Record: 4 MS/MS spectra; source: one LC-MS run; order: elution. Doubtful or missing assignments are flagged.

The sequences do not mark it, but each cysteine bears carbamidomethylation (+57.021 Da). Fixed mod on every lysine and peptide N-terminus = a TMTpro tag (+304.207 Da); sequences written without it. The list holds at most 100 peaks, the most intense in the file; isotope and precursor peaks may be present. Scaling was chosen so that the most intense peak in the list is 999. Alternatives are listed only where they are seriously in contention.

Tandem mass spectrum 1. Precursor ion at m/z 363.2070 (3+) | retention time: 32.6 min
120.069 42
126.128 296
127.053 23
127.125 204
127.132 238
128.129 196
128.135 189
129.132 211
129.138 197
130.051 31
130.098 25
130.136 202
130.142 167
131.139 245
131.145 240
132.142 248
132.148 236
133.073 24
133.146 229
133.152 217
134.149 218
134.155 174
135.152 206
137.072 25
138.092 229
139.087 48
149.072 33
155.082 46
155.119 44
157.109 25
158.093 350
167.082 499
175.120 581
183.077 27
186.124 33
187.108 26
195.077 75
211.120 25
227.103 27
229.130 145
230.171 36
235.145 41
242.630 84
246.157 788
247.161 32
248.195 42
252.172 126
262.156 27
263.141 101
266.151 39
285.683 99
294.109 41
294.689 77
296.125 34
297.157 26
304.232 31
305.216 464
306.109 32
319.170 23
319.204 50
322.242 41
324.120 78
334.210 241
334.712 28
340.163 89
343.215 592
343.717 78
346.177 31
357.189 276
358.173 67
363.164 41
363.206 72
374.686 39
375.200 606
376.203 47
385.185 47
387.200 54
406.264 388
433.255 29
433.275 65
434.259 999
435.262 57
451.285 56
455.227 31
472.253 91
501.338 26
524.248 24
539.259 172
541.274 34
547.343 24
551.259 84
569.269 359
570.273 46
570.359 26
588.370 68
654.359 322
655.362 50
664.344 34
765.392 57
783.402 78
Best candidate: ELS(-h2o)PEAR (90%)
Explained peaks:
tag reporter	126.128
tag reporter	127.125
tag reporter	127.132
tag reporter	128.129
tag reporter	128.135
tag reporter	129.132
tag reporter	129.138
tag reporter	130.136
tag reporter	130.142
tag reporter	131.139
tag reporter	131.145
tag reporter	132.142
tag reporter	132.148
tag reporter	133.146
tag reporter	133.152
tag reporter	134.149
tag reporter	134.155
tag reporter	135.152
internal-S(-h2o)P-CO	139.087
internal-S(-h2o)P-H2O	149.072
y1-H2O	157.109
y1-NH3	158.093
internal-S(-h2o)P	167.082
y1	175.120
internal-PE	227.103
y2-NH3	229.130
y2	246.157
y2 isotope	247.161
internal-S(-h2o)PE	296.125
intact tag	305.216
y6-NH3^2+	319.170
y3-H2O	357.189
y3-NH3	358.173
prec^3+	363.206
y3	375.200
y3 isotope	376.203
a1	406.264
b1	434.259
b1 isotope	435.262
y4-NH3	455.227
y4	472.253
y5-NH3	524.248
y5	541.274
b2	547.343
a3	588.370
y6	654.359
y6 isotope	655.362

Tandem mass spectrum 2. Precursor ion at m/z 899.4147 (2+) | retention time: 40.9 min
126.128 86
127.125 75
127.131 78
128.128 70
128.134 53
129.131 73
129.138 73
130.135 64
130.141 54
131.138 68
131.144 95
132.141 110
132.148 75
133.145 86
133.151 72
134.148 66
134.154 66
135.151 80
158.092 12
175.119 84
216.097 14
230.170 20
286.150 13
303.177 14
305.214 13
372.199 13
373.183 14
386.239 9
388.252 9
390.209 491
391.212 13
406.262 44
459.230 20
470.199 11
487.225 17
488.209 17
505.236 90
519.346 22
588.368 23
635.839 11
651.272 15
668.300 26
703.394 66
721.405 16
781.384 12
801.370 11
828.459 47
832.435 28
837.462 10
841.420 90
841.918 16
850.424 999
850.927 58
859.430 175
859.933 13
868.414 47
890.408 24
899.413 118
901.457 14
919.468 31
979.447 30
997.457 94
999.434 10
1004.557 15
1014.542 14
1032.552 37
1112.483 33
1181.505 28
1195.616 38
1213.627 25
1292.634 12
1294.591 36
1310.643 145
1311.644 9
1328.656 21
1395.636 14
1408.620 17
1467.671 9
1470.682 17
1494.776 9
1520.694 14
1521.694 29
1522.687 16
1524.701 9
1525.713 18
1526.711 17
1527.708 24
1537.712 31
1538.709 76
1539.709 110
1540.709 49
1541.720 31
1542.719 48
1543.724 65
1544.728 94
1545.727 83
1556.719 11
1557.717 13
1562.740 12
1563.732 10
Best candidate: TLSDESIY(ph)N(deam)SQR (70%)
Explained peaks:
tag reporter	126.128
tag reporter	127.125
tag reporter	127.131
tag reporter	128.128
tag reporter	128.134
tag reporter	129.131
tag reporter	129.138
tag reporter	130.135
tag reporter	130.141
tag reporter	131.138
tag reporter	131.144
tag reporter	132.141
tag reporter	132.148
tag reporter	133.145
tag reporter	133.151
tag reporter	134.148
tag reporter	134.154
tag reporter	135.151
y1-NH3	158.092
y1	175.119
internal-SQ	216.097
y2-NH3	286.150
y2	303.177
intact tag	305.214
y3-H2O	372.199
y3-NH3	373.183
y3	390.209
y3 isotope	391.212
b1	406.262
y4-H2O	487.225
y4-NH3	488.209
y4	505.236
b2	519.346
b3-H2O	588.368
b4-H2O	703.394
b4	721.405
b5-H2O	832.435
prec-H3PO4^2+	850.424
prec-H3PO4^2+ isotope	850.927
prec-H2O^2+	890.408
prec^2+	899.413
b6-H2O	919.468
b7-H2O	1032.552
b9	1408.620

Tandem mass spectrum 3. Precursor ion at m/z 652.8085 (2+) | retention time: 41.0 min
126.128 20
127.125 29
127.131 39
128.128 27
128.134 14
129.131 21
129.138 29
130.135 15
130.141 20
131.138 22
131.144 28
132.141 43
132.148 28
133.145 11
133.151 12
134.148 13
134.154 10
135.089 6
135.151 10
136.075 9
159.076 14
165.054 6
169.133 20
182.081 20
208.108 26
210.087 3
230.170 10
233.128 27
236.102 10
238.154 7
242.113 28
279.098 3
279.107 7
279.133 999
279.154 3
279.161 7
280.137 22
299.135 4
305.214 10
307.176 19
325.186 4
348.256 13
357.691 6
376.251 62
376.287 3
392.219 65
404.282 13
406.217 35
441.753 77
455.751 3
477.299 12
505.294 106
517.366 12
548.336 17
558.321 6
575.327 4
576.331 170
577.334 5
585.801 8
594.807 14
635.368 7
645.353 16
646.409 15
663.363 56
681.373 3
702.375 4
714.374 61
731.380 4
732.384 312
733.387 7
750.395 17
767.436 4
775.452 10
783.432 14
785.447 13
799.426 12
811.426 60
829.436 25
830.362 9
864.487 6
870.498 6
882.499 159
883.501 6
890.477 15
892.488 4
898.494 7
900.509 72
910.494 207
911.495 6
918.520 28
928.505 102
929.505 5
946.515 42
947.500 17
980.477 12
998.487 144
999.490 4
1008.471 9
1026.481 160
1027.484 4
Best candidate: AEASS(ph)PVPY (99%)
Explained peaks:
tag reporter	126.128
tag reporter	127.125
tag reporter	127.131
tag reporter	128.128
tag reporter	128.134
tag reporter	129.131
tag reporter	129.138
tag reporter	130.135
tag reporter	130.141
tag reporter	131.138
tag reporter	131.144
tag reporter	132.141
tag reporter	132.148
tag reporter	133.145
tag reporter	133.151
tag reporter	134.148
tag reporter	134.154
tag reporter	135.151
immonium Y	136.075
internal-AS	159.076
y1	182.081
y2	279.133
y2 isotope	280.137
intact tag	305.214
a1	348.256
b1	376.251
a2	477.299
b2	505.294
a3	548.336
b3-H2O	558.321
b3	576.331
b3 isotope	577.334
a4	635.368
b4-H2O	645.353
b4	663.363
b5-H3PO4	732.384
b5-H3PO4 isotope	733.387
b6-H3PO4	829.436
b5	830.362
b7-H3PO4	928.505
b7-H3PO4 isotope	929.505
a7	998.487
a7 isotope	999.490
b7-H2O	1008.471
b7	1026.481
b7 isotope	1027.484

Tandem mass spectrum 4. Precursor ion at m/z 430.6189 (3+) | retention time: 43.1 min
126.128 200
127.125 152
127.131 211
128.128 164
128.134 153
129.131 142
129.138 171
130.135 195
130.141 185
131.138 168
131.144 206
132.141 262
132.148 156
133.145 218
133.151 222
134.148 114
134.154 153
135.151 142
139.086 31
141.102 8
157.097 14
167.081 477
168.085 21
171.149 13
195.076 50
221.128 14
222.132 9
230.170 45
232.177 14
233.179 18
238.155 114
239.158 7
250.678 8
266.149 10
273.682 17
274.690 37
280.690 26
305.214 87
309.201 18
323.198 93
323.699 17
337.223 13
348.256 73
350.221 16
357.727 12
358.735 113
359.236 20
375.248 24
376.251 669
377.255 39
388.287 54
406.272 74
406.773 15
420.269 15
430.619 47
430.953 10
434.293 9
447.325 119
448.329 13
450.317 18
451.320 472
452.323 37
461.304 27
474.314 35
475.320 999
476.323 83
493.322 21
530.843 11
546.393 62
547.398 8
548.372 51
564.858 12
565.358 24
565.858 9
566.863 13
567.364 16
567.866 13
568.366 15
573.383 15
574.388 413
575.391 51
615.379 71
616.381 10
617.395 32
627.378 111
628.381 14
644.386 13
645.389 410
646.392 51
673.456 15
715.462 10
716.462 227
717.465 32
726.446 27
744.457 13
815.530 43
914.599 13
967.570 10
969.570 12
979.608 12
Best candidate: AVVVS(-h2o)PK (90%)
Explained peaks:
tag reporter	126.128
tag reporter	127.125
tag reporter	127.131
tag reporter	128.128
tag reporter	128.134
tag reporter	129.131
tag reporter	129.138
tag reporter	130.135
tag reporter	130.141
tag reporter	131.138
tag reporter	131.144
tag reporter	132.141
tag reporter	132.148
tag reporter	133.145
tag reporter	133.151
tag reporter	134.148
tag reporter	134.154
tag reporter	135.151
internal-S(-h2o)P-CO	139.086
internal-S(-h2o)P	167.081
internal-S(-h2o)P isotope	168.085
internal-VS(-h2o)P	266.149
y2^2+	274.690
intact tag	305.214
y3^2+	309.201
a1	348.256
y4-NH3^2+	350.221
y4^2+	358.735
y4^2+ isotope	359.236
b1	376.251
b1 isotope	377.255
prec^3+	430.619
prec^3+ isotope	430.953
y1-NH3	434.293
a2	447.325
a2 isotope	448.329
y1	451.320
y1 isotope	452.323
b2	475.320
b2 isotope	476.323
a3	546.393
a3 isotope	547.398
y2	548.372
b3	574.388
b3 isotope	575.391
y3	617.395
b4	673.456
y4	716.462
y4 isotope	717.465
y5	815.530
y6	914.599

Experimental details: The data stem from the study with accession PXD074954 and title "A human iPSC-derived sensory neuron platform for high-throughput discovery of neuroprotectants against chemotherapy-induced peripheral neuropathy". Sample from Homo sapiens. The study builds a human iPSC-derived sensory neuron model of paclitaxel-induced axon degeneration and screens kinase inhibitors for neuroprotection, identifying STE20 kinases (MAP4K4, MINK1, TNIK) as targets. This dataset holds the 24 high-pH reversed-phase fractions of one TMTpro 18plex phosphoproteome multiplex, in which the compared conditions are mixed within each run. Sample conditions: run type: fraction series; extract: Fe-NTA phosphopeptide enrichment; fraction: 17. Digestion: trypsin. Fragment spectra were generated by HCD and measured on Orbitrap Ascend.